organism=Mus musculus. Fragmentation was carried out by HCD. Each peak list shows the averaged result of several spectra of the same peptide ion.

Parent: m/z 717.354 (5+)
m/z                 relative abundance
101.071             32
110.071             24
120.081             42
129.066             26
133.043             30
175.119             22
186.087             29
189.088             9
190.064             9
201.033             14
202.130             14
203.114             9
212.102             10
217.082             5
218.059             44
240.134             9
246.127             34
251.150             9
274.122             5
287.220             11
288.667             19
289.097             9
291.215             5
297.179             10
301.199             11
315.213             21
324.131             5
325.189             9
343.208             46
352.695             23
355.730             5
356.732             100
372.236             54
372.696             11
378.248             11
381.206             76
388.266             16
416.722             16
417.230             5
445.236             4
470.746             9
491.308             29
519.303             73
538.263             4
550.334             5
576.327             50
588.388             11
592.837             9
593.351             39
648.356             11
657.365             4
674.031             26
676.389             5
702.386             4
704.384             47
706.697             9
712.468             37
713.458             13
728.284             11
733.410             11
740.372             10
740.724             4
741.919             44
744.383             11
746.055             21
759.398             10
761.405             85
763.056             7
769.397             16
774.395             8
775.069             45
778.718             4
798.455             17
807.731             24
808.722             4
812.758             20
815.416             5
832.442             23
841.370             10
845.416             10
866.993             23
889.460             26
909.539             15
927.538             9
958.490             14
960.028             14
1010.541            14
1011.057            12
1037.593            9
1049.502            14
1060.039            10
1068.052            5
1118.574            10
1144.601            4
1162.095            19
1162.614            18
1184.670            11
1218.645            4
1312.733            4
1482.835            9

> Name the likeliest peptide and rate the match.
[+144.1021]-GIGFGQGAGC[+57.0215]LSTDTGEHLGLQFQQS[+79.9663]PK[+144.1021]PAR (almost certain)

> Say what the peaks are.
175.119 y1 | 343.208 y3 | 712.468 y5 | 356.732 y5^2 | 706.697 y17^3 | 778.718 y19^3 | 807.731 y20^3 | 845.416 y21^3 | 202.130 b1 | 315.213 b2 | 372.236 b3 | 519.303 b4 | 576.327 b5 | 704.384 b6 | 761.405 b7 | 832.442 b8 | 889.460 b9 | 1049.502 b10 | 909.539 y7-H3PO4 | 1037.593 y8-H3PO4 | 1184.670 y9-H3PO4 | 592.837 y9-H3PO4^2 | 1312.733 y10-H3PO4 | 1482.835 y12-H3PO4 | 741.919 y12-H3PO4^2 | 798.455 y13-H3PO4^2 | 866.993 y14-H3PO4^2 | 960.028 y16-H3PO4^2 | 1010.541 y17-H3PO4^2 | 1068.052 y18-H3PO4^2 | 1162.095 y20-H3PO4^2 | 1218.645 y21-H3PO4^2 | 744.383 b7-NH3 | 815.416 b8-NH3 | 287.220 a2 | 491.308 a4 | 676.389 a6 | 733.410 a7 | 129.066 int(GA) | 186.087 int(GQ) | 189.088 int(ST) | 190.064 int(GC[+57.0215]-CO) | 217.082 int(TD) | 218.059 int(GC[+57.0215]) | 246.127 int(C[+57.0215]L-CO) | 251.150 int(HL) | 274.122 int(C[+57.0215]L) | 289.097 int(AGC[+57.0215]) | 324.131 int(GEH) | 101.071 Q immonium | 110.071 H immonium | 120.081 F immonium | 133.043 C(cam) immonium | 1011.057 y17-H3PO4^2 iso1 | 1162.614 y20-H3PO4^2 iso1

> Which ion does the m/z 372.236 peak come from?
What appears at m/z 372.236 is b3, namely the first 3 residues (GIG), charge 1+.

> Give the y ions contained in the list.
y1, y3, y5, y17, y19, y20 and y21.

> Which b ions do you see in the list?
b1, b2, b3, b4, b5, b6, b7, b8, b9 and b10.

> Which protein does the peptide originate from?
Cysteine and glycine-rich protein 3 (Csrp3, P50462), residues 70 to 100.